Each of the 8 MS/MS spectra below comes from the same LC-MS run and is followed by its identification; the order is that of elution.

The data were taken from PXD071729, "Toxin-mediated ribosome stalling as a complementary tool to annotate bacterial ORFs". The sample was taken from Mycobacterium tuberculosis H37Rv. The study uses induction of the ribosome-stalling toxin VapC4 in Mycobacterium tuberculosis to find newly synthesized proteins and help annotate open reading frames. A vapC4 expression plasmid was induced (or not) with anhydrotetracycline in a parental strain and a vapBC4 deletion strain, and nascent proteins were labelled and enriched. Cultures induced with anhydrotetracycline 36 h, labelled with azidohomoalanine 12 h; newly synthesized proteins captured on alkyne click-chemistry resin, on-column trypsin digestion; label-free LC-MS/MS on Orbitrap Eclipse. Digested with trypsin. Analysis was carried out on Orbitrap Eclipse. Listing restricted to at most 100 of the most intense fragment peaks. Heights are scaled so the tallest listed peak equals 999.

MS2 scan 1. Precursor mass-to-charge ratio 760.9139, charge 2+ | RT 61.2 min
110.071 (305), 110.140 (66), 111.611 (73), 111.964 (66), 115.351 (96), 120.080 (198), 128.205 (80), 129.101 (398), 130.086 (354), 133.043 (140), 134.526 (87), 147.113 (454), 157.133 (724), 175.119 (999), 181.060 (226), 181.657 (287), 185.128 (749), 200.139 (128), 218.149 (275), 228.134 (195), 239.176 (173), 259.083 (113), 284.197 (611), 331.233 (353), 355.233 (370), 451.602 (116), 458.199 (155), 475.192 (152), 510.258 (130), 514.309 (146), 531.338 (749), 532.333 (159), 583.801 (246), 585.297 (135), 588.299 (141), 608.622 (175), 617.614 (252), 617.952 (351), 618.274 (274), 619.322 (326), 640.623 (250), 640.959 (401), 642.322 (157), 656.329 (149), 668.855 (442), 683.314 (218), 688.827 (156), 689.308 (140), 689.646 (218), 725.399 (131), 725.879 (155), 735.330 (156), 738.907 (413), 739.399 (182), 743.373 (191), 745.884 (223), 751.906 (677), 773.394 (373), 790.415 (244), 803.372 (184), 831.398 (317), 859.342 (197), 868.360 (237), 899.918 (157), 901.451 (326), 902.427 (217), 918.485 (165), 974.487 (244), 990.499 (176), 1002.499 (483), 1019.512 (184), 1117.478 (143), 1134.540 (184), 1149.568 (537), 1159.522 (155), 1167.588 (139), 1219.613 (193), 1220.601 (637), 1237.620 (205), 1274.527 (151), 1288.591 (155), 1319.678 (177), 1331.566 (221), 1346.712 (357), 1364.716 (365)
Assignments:
immonium F: 120.080
a(2): 157.133
y(1): 175.119
b(2): 185.128
b(3): 284.197
b(4): 355.233
y(9)(2+): 510.258
y(4)-NH3: 514.309
y(4): 531.338
y(10)(2+): 583.801
y(11)(2+): 619.322
y(12)(2+): 668.855
y(13)(2+): 725.399
precursor-H2O(2+): 751.906
y(7)-NH3: 773.394
y(7): 790.415
y(8)-NH3: 901.451
y(8): 918.485
b(10): 990.499
y(9)-NH3: 1002.499
y(9): 1019.512
y(10)-NH3: 1149.568
y(11)-H2O: 1219.613
y(11)-NH3: 1220.601
y(11): 1237.620
y(12)-NH3: 1319.678
b(13): 1346.712
Proposed peptide: ALVAFTQSGDTVRR 99%
Modified residues: none | Calculated monoisotopic mass: 1519.8107 Da | Bonds covered: 9 of 13 | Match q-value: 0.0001 | Order not shown by the fragments: S8-D10, T11-R13

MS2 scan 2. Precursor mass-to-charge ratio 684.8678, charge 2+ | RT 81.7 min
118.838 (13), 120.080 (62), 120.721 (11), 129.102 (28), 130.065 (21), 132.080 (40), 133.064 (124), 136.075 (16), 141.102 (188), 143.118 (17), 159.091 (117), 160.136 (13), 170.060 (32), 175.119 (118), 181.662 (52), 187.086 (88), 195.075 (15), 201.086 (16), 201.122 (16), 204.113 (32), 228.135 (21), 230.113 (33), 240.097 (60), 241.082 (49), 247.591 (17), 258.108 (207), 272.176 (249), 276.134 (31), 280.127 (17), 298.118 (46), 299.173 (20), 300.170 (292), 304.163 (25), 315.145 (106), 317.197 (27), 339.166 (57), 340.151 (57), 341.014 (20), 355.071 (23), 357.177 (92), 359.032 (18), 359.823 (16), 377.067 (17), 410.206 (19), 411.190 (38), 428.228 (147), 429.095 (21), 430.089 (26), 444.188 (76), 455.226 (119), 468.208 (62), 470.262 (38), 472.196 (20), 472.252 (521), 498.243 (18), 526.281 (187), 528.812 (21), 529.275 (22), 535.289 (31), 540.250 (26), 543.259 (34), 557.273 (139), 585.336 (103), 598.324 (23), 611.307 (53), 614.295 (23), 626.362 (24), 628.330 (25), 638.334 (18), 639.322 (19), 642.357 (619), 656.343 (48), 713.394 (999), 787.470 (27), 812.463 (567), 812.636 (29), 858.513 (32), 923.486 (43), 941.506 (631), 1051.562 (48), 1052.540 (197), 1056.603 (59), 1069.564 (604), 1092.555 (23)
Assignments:
immonium W: 159.091
y(1): 175.119
int(AE): 201.086
int(VAG): 228.135
int(QE-CO): 230.113
int(QE-H2O): 240.097
int(QE): 258.108
a(2): 272.176
b(2): 300.170
y(2): 304.163
int(WQ): 315.145
int(QEV-H2O): 339.166
int(QEV): 357.177
b(3): 428.228
int(WQE): 444.188
y(4)-NH3: 455.226
y(4): 472.252
y(10)-H2O(2+): 526.281
a(4): 529.275
y(10)(2+): 535.289
b(4)-NH3: 540.250
int(WQEV): 543.259
b(4): 557.273
y(5): 585.336
y(11)(2+): 628.330
b(5)-H2O: 638.334
y(6): 642.357
b(5): 656.343
y(7): 713.394
y(8): 812.463
y(9)-H2O: 923.486
y(9): 941.506
y(10)-H2O: 1051.562
y(10)-NH3: 1052.540
y(10): 1069.564
Proposed peptide: LWQEVAGLPAER 99%
Modified residues: none | Calculated monoisotopic mass: 1367.7197 Da | Bonds covered: 10 of 11 | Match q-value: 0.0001 | Order not shown by the fragments: P9-A10

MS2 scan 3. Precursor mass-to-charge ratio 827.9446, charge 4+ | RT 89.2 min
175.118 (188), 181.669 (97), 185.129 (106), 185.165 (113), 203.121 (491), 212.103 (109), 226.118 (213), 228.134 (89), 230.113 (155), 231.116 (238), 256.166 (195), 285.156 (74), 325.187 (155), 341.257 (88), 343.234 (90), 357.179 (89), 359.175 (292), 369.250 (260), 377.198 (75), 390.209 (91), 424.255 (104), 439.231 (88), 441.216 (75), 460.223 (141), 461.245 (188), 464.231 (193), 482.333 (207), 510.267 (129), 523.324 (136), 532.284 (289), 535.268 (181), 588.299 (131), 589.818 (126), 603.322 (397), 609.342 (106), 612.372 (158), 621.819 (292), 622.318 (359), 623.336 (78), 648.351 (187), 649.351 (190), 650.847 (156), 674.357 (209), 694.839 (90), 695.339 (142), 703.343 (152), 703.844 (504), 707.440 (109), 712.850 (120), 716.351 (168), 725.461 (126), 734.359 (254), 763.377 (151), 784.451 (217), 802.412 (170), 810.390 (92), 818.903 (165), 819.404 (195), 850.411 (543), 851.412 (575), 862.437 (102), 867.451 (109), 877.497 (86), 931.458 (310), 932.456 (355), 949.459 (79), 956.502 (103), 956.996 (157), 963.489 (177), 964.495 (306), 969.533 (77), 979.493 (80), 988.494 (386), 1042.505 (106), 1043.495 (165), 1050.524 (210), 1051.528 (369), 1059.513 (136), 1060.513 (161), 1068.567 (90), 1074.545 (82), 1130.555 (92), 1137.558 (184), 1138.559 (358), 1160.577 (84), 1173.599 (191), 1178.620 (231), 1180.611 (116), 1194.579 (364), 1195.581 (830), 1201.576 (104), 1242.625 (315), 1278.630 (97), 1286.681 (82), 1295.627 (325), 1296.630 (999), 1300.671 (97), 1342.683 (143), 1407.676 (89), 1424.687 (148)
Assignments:
y(1): 175.118
a(2): 185.165
int(AAS-H2O): 212.103
int(AAS): 230.113
int(VNA): 285.156
int(PQV): 325.187
y(4): 390.209
b(4)-H2O: 424.255
int(PQVN): 439.231
int(PPVM[Oxidation]): 441.216
y(5): 461.245
int(PQVNA): 510.267
b(5)-H2O: 523.324
y(6): 532.284
y(13)-CH4SO(2+): 589.818
y(7): 603.322
b(6): 612.372
y(13)(2+): 621.819
y(13)(2+) iso1: 622.318
y(8): 674.357
b(7)-H2O: 707.440
b(7): 725.461
y(9): 802.412
y(10): 949.459
y(29)(3+): 956.502
y(20)-H2O(2+): 979.493
y(20)(2+): 988.494
y(23)(2+): 1130.555
y(13)-CH4SO: 1178.620
y(13): 1242.625
Proposed peptide: VLQTVALPQVNAVPQQGHSVPPVM[Oxidation]QAAAAASGR 90%
Modified residues: oxidation on M24 | Calculated monoisotopic mass: 3307.7459 Da | Bonds covered: 14 of 32 | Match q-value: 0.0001 | Order not shown by the fragments: V1-T4, V5-A6, P8-V10, N11-V13, P14-V20, P21-V23, A30-G32
Looks chimeric with: MVQTGSSLSDLASAMR (2+), giving b(2) 231.116, b(3) 359.175, y(3) 377.198, b(4) 460.223, y(4) 464.231, y(5) 535.268, y(6) 648.351, y(7) 763.377, y(8) 850.411, y(9) 963.489, y(10) 1050.524, y(11) 1137.558, y(12) 1194.579, y(13) 1295.627

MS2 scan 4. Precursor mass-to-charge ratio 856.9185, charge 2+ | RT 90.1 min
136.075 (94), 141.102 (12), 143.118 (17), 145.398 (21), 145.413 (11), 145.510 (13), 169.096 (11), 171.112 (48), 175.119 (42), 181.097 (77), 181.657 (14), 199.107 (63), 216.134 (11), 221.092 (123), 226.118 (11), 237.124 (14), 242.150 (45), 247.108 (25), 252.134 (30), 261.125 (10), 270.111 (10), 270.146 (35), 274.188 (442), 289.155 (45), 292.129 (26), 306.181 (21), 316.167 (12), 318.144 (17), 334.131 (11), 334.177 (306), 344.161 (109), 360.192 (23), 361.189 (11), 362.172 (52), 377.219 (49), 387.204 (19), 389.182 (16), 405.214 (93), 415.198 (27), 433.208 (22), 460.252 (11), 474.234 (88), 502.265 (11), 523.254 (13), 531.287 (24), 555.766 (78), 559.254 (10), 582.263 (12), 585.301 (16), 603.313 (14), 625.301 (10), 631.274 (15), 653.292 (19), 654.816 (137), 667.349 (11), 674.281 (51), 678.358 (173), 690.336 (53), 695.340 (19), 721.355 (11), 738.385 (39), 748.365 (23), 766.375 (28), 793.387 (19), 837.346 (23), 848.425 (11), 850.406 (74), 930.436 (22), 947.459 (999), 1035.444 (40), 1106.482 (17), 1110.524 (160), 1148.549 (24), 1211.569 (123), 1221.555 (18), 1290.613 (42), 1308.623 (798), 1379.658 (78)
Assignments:
immonium Y: 136.075
int(AP-CO): 141.102
int(GI-CO): 143.118
int(AP): 169.096
int(GI): 171.112
y(1): 175.119
int(PT-H2O): 181.097
int(PT): 199.107
b(2): 221.092
int(GIA): 242.150
int(APT-H2O): 252.134
int(YP): 261.125
int(PGD): 270.111
int(APT): 270.146
y(2): 274.188
a(3): 306.181
b(3)-H2O: 316.167
int(YPG): 318.144
b(3): 334.177
int(PTY-H2O): 344.161
int(PTY): 362.172
a(4): 377.219
b(4)-H2O: 387.204
b(4): 405.214
int(APTY): 433.208
y(4): 460.252
y(9)(2+): 474.234
b(5): 502.265
y(5): 531.287
y(10)(2+): 555.766
int(PGDFAA): 559.254
b(6)-H2O: 585.301
b(6): 603.313
int(PTYPGD): 631.274
y(12)(2+): 654.816
y(6): 678.358
y(13)(2+): 690.336
a(7): 738.385
b(7)-H2O: 748.365
b(7): 766.375
y(7): 793.387
y(8): 850.406
y(9)-NH3: 930.436
y(9): 947.459
y(10): 1110.524
y(11): 1211.569
y(12)-H2O: 1290.613
y(12): 1308.623
y(13): 1379.658
Proposed peptide: YGIAPTYPGDFAADVR 99%
Modified residues: none | Calculated monoisotopic mass: 1711.8206 Da | Bonds covered: 13 of 15 | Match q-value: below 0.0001 | Order not shown by the fragments: Y1-G2, A13-D14

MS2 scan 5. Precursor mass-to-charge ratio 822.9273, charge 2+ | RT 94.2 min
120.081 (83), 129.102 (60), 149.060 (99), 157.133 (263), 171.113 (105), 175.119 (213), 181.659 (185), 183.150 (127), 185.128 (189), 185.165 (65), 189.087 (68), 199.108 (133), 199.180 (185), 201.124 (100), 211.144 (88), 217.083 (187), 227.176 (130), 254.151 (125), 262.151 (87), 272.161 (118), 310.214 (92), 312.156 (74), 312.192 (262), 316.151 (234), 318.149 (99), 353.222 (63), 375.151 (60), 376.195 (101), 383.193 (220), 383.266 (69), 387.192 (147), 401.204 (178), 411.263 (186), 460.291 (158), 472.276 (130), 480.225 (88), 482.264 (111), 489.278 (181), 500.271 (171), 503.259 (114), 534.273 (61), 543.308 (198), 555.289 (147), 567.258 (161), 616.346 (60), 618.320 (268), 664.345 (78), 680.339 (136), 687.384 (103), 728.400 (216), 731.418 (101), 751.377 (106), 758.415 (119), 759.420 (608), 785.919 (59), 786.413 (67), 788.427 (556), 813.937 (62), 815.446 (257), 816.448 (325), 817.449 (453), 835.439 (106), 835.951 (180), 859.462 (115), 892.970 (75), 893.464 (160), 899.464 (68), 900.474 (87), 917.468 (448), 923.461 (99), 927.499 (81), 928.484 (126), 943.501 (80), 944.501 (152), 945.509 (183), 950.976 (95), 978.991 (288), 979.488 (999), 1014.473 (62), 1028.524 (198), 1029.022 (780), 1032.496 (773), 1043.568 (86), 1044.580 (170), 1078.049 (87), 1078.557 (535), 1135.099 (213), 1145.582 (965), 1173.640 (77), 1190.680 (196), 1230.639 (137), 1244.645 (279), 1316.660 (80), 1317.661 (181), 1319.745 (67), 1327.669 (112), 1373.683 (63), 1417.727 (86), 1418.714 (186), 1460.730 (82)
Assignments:
a(2): 157.133
y(1): 175.119
b(2): 185.128
b(3)-H2O: 254.151
y(2): 262.151
b(3): 272.161
int(SEV): 316.151
y(3): 376.195
b(4)-H2O: 383.193
b(4): 401.204
b(5)-H2O: 482.264
y(4): 489.278
b(5): 500.271
y(5): 618.320
y(7): 788.427
y(8)-H2O: 899.464
y(8): 917.468
y(9): 1032.496
y(10): 1145.582
y(11): 1244.645
y(12): 1373.683
y(13): 1460.730
Proposed peptide: ALSEVLDEGLELNSR 99%
Modified residues: none | Calculated monoisotopic mass: 1643.8366 Da | Bonds covered: 12 of 14 | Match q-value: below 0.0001 | Order not shown by the fragments: A1-L2, G9-L10
Looks chimeric with: ILTSGEVQPAIDMLR (2+), giving b(2) 227.176, b(5) 472.276, y(4) 534.273, y(7) 815.446, y(8) 943.501

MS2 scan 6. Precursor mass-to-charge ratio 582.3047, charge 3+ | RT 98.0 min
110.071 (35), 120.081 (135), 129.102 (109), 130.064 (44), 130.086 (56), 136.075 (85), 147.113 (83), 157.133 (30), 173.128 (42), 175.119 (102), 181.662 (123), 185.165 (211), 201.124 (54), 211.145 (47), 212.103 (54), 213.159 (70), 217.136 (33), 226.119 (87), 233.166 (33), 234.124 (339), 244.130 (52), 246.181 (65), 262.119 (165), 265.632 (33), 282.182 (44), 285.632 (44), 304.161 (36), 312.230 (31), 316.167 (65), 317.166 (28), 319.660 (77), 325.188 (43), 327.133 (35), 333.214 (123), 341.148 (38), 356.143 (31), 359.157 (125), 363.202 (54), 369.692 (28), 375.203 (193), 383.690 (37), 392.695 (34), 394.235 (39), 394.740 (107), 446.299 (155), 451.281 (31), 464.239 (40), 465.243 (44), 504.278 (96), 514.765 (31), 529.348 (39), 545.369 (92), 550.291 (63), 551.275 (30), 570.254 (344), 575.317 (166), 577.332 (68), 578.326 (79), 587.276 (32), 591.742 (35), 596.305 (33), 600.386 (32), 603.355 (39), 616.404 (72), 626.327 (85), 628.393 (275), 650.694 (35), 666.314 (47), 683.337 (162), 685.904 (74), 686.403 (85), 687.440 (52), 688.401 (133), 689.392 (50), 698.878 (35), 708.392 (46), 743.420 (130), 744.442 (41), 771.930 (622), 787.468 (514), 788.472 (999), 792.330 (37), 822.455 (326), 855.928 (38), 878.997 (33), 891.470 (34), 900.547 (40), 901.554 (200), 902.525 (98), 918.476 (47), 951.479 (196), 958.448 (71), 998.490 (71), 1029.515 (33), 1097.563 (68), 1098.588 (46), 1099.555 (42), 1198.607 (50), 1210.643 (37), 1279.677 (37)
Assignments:
y(1): 175.119
a(2): 185.165
b(2): 213.159
y(4)-NH3(2+): 244.130
y(2): 304.161
b(3): 312.230
y(7)(2+): 394.235
y(4): 504.278
y(5): 575.317
y(6): 688.401
y(7): 787.468
b(9): 958.448
Proposed peptide: VLVVDDDSDVLASLER 99%
Modified residues: none | Calculated monoisotopic mass: 1743.8891 Da | Bonds covered: 8 of 15 | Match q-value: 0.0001 | Order not shown by the fragments: V1-L2, V4-D9, S13-L14
Looks chimeric with: DKDPNLTGDDIREGLAAVISVK (4+), giving y(1) 147.113, y(2) 246.181, y(3) 333.214, b(3) 359.157, y(4) 446.299, y(5) 545.369, b(5) 570.254, y(6) 616.404, b(6) 683.337, y(7) 687.440

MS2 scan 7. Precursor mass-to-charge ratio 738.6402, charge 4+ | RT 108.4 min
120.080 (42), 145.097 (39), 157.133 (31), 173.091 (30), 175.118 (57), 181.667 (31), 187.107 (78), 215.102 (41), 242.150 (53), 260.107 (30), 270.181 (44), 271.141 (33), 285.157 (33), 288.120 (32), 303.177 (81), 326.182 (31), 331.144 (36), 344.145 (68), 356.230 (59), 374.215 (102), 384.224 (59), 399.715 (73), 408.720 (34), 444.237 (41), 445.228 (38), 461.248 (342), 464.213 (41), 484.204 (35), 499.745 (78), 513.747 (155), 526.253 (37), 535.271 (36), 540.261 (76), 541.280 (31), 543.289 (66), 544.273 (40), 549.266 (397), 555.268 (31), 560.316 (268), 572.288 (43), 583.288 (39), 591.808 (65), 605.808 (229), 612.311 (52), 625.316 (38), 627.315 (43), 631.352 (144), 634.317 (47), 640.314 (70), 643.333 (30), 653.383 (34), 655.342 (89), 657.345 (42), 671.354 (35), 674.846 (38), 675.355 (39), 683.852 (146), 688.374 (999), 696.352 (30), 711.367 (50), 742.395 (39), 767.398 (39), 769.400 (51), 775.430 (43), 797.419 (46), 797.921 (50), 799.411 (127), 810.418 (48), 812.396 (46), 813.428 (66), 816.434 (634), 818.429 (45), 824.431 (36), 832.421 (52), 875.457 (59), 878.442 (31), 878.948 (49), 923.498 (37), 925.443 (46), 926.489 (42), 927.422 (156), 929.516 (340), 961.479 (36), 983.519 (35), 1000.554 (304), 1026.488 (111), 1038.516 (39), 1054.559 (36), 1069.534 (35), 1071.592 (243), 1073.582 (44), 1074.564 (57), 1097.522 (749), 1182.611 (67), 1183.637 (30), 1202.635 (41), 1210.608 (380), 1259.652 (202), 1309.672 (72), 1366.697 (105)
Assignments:
a(2): 145.097
b(2): 173.091
y(1): 175.118
int(VS): 187.107
int(DV): 215.102
int(LQ): 242.150
int(GMA): 260.107
int(IVG): 270.181
int(GGVG): 271.141
int(GLGG): 285.157
b(3): 288.120
y(3): 303.177
int(GMAA): 331.144
y(4): 374.215
int(AALQ): 384.224
y(9)-H2O(2+): 399.715
y(9)(2+): 408.720
y(5): 461.248
b(9)(2+): 464.213
int(PGDDV): 484.204
b(10)(2+): 513.747
b(11)-H2O(2+): 540.261
b(5): 543.289
b(11)(2+): 549.266
y(6): 560.316
b(12)(2+): 605.808
y(7): 631.352
b(13)(2+): 655.342
y(8)-NH3: 671.354
b(14)-H2O(2+): 674.846
b(14)(2+): 683.852
y(8): 688.374
b(17)(2+): 797.419
b(17)(2+) iso1: 797.921
y(9)-NH3: 799.411
b(8): 812.396
y(19)-NH3(2+): 813.428
y(9): 816.434
b(19)(2+): 875.457
b(9): 927.422
y(10): 929.516
y(11)-NH3: 983.519
y(11): 1000.554
b(10): 1026.488
y(12)-NH3: 1054.559
a(11): 1069.534
y(12): 1071.592
b(11): 1097.522
a(12): 1182.611
y(13): 1202.635
b(12): 1210.608
y(14): 1259.652
b(13): 1309.672
b(14): 1366.697
Proposed peptide: TADVRPGDDVAIVGLGGVGMAALQGAVSAGAR 99%
Modified residues: none | Calculated monoisotopic mass: 2950.5295 Da | Bonds covered: 24 of 31 | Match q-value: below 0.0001 | Order not shown by the fragments: T1-A2, V4-R5, P6-D8, L15-G17, G30-A31

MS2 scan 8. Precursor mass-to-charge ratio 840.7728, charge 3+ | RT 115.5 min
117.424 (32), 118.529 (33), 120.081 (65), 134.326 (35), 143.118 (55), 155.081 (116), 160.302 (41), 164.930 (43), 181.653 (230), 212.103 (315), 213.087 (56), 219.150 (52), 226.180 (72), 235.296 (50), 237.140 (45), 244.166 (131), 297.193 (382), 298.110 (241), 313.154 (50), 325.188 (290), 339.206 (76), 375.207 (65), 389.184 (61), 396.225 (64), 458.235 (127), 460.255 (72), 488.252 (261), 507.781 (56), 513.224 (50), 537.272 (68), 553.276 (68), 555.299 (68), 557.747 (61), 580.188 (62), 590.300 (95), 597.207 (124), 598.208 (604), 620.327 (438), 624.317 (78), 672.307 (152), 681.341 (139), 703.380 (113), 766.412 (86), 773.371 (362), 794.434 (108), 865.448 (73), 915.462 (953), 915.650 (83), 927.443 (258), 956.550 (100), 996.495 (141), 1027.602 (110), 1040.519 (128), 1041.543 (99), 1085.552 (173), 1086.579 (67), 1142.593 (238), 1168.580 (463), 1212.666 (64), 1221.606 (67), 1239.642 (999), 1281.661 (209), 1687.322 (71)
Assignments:
immonium F: 120.081
int(PG): 155.081
int(PGG): 212.103
int(PD): 213.087
y(2): 244.166
int(GLPG): 325.188
int(PGLA): 339.206
y(3): 375.207
b(4): 389.184
int(PGLAG): 396.225
y(8)(2+): 458.235
a(5): 460.255
b(5): 488.252
int(PGGLPD): 537.272
y(5): 590.300
y(12)(2+): 620.327
b(7)-H2O: 624.317
int(PDLSQM): 672.307
y(6): 703.380
b(8): 773.371
y(8): 915.462
b(10): 927.443
b(11): 1040.519
y(23)-NH3(2+): 1086.579
y(11): 1142.593
b(13): 1168.580
y(12): 1239.642
b(14): 1281.661
Proposed peptide: SPFGVPGMPGLAGLPGGLPDLSQMPK 99%
Modified residues: none | Calculated monoisotopic mass: 2519.2916 Da | Bonds covered: 13 of 25 | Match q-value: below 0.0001 | Order not shown by the fragments: S1-G4, P6-M8, P9-G10, A12-G13, G16-L18, P19-D20, S22-Q23, P25-K26